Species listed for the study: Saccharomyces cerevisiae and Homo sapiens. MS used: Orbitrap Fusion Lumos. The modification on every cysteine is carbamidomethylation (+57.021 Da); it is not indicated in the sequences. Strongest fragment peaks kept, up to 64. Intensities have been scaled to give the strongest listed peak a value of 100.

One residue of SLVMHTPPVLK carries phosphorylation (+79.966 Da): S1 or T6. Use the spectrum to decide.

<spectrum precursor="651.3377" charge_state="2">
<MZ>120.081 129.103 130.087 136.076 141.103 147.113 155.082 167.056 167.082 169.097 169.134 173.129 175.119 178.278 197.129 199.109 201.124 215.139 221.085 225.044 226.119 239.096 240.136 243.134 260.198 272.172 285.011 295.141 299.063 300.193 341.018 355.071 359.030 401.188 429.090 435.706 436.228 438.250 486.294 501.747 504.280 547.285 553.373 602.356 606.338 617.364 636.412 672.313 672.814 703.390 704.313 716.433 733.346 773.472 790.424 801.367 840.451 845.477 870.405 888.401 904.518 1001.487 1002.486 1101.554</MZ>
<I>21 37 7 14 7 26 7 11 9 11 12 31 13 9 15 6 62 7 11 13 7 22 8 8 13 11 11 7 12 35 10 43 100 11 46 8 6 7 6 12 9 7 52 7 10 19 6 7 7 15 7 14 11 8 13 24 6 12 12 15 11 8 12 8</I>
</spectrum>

Putting the modification on T6 matches b2+ at 201.124, b3+ at 300.193 and y8+ at 1002.486; putting it on S1 does not. The peptide is SLVMHT[Phospho]PPVLK; the site is T6.

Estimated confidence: 0.99
Fragment assignments: 129.103 (y1-H2O+), 130.087 (y1-NH3+), 147.113 (y1+), 173.129 (a2+), 201.124 (b2+), 260.198 (y2+), 300.193 (b3+), 436.228 (y7++), 501.747 (y8++), 553.373 (y5+), 602.356 (p-H3PO4++), 636.412 (y6-H3PO4+), 773.472 (y7-H3PO4+), 904.518 (y8-H3PO4+), 1002.486 (y8+), 1101.554 (y9+)